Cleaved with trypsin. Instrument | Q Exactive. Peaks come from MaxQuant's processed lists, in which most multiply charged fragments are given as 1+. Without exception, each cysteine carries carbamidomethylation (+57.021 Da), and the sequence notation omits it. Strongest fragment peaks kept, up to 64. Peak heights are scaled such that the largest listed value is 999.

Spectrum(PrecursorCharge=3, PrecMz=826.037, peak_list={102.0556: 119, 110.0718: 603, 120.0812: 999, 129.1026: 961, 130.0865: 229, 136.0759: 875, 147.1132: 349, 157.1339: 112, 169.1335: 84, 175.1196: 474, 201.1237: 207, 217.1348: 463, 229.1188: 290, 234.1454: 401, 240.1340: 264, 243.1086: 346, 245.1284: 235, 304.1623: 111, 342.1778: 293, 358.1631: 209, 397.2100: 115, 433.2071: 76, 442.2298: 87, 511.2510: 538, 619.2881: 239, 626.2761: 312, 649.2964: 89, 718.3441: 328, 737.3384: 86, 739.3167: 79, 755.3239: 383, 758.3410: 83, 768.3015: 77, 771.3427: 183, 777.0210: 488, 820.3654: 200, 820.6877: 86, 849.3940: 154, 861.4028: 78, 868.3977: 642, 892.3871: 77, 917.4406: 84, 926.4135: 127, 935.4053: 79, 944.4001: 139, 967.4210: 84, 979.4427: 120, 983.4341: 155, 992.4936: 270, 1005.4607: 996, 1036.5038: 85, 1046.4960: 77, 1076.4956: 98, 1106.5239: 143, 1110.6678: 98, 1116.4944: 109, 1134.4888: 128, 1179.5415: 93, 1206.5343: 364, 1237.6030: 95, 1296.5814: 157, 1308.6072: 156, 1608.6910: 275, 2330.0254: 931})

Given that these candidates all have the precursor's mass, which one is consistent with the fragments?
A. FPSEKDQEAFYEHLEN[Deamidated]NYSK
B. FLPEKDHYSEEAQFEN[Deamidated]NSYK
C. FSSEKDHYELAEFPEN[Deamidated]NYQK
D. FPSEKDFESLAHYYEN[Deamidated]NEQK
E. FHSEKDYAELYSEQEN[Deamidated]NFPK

Chosen: A (FPSEKDQEAFYEHLEN[Deamidated]NYSK). The b and y ions that match come to 19 for A, 8 for B, 2 for C, 5 for D and 2 for E.

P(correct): 0.98
Ion assignments: {"immonium F": 120.08, "y8": 1005.46, "y1-18": 129.10, "b19": 2330.03, "immonium Y": 136.08, "y7": 868.40, "immonium H": 110.07, "y4": 511.25, "a2": 217.13, "y2": 234.15, "y6": 755.32, "y1": 147.11, "y5": 626.28, "b13": 1608.69, "b2": 245.13, "y1-17": 130.09, "int LEN[Deamidated]": 358.16, "parent-17(3+)": 820.37, "b16(2+)": 983.43, "y15(2+)": 944.40, "y9": 1134.49, "immonium E": 102.06, "y3": 397.21, "a3": 304.16, "y18(2+)": 1116.49, "b10": 1179.54, "y10(2+)": 649.30, "int PSEK": 442.23, "y12(2+)": 758.34, "y15-18(2+)": 935.41, "b14(2+)": 861.40}